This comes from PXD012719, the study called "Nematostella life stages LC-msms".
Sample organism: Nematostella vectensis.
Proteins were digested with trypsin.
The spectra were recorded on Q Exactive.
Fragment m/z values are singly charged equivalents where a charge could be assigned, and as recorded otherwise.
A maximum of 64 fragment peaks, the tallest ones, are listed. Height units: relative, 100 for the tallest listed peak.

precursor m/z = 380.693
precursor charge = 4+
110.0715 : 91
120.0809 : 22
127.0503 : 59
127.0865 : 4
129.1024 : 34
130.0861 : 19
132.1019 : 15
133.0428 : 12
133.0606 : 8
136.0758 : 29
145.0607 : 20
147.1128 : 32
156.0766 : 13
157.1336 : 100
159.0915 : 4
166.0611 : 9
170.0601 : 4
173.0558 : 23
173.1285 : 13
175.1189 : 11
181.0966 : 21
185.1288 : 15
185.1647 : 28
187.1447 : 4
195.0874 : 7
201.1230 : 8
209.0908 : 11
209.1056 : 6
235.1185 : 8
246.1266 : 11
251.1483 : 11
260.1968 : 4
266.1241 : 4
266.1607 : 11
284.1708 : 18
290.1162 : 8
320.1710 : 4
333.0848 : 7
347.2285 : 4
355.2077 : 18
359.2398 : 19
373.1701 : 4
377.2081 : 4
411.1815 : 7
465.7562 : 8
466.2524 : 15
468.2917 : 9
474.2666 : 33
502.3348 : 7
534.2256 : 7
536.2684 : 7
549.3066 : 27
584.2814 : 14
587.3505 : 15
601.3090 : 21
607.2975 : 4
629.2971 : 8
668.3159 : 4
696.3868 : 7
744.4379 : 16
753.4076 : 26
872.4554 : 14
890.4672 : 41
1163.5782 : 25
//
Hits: {"AIGDC[Carbamidomethyl]IHGPMLAHK": "99%"}
Modifications: carbamidomethylation on C5; Chemical formula: C65H106N20O18S2; Share of listed intensity explained: 45%; Backbone bonds with an ion: 9 of 13; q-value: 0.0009; Precursor neutral mass: 1518.743 Da; Termini: one end was not made by the enzyme
What each peak is: y1 (147.1128), y2 (284.1708), y3 (355.2077), y4 (468.2917), y6 (696.3868), y7 (753.4076), y7^2+ (377.2081), y8 (890.4672), y10 (1163.5782), y12^2+ (668.3159), b2 (185.1288), y1-H2O (129.1024), y1-NH3 (130.0861), y2-H2O (266.1607), a2 (157.1336), internal-GDC[Carbamidomethyl] (333.0848), internal-C[Carbamidomethyl]IH (411.1815), Imm-H (110.0715), Imm-C(cam) (133.0428)